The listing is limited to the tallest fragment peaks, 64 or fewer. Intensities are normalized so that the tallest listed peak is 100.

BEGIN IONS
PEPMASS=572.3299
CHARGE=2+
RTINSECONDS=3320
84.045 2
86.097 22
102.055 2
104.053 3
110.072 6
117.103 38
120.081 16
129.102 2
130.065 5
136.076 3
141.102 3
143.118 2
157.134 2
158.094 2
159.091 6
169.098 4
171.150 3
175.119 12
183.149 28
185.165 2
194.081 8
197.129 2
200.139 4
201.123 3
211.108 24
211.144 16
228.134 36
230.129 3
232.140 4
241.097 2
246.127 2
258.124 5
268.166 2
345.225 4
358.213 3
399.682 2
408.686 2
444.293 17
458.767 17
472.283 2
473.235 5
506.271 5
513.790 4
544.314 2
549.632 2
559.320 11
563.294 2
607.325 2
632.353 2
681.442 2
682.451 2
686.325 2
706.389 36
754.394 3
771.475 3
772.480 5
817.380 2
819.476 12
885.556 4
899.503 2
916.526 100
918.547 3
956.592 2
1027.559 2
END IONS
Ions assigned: y1 at 175.119, y2 at 232.140, y3 at 345.225, y4 at 444.293, y5 at 559.320, y6 at 706.389, y7 at 819.476, y8 at 916.526, y8^2 at 458.767, b2 at 228.134, y1-NH3 at 158.094, y8-NH3 at 899.503, y9-NH3 at 1027.559, y9-H2O^2 at 513.790, b2-NH3 at 211.108, a2 at 200.139, int(PL-CO) at 183.149, int(PL) at 211.144, int(PLF) at 358.213, immonium Q-NH3 at 84.045, immonium L/I at 86.097, immonium F at 120.081
Putative IDs:
1. VQPLFDVLGR	99%
Monoisotopic mass: 1142.6448 Da; Mass error: +0.4 ppm; Matched intensity: 71%; Neutral mass: 1142.645 Da; Order not shown by the fragments: V1-Q2

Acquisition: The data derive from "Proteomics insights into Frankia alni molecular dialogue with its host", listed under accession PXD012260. Sample from Frankia alni ACN14a. Conditions of this sample: strain: ACN14a. Protease used: trypsin. The instrument used was Q Exactive.